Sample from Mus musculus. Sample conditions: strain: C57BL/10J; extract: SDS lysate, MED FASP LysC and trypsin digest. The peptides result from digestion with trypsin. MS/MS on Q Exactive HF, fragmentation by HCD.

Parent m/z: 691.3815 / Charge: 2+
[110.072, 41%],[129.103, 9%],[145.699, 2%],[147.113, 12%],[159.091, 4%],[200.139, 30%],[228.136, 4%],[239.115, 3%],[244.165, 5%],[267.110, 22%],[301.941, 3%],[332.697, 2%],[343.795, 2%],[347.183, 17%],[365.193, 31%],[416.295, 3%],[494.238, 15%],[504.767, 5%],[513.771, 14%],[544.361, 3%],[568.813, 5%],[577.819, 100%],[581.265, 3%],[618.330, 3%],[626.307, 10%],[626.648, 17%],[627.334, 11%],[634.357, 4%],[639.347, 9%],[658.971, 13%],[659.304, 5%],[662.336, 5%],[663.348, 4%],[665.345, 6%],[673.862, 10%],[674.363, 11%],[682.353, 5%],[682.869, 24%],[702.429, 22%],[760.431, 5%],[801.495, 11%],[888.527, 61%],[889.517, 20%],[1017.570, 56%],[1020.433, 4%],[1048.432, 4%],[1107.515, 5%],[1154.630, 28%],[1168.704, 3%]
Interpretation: NIHESVSAQIRK - 99%
Modifications: none
Precursor mass error: +0.8 ppm
Bonds covered: 9 of 11
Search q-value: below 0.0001
Precursor neutral mass: 1380.748 Da
Peak assignments: 110.072 (immonium H), 129.103 (y1-H2O), 147.113 (y1), 200.139 (a2), 228.136 (b2), 239.115 (int. HE-CO), 267.110 (int. HE), 347.183 (b3-H2O), 365.193 (b3), 416.295 (y3), 494.238 (b4), 544.361 (y4), 568.813 (y10-H2O 2+), 577.819 (y10 2+), 581.265 (b5), 618.330 (b11 2+), 634.357 (y11 2+), 682.869 (prec-NH3 2+), 702.429 (y6), 801.495 (y7), 888.527 (y8), 1017.570 (y9), 1154.630 (y10)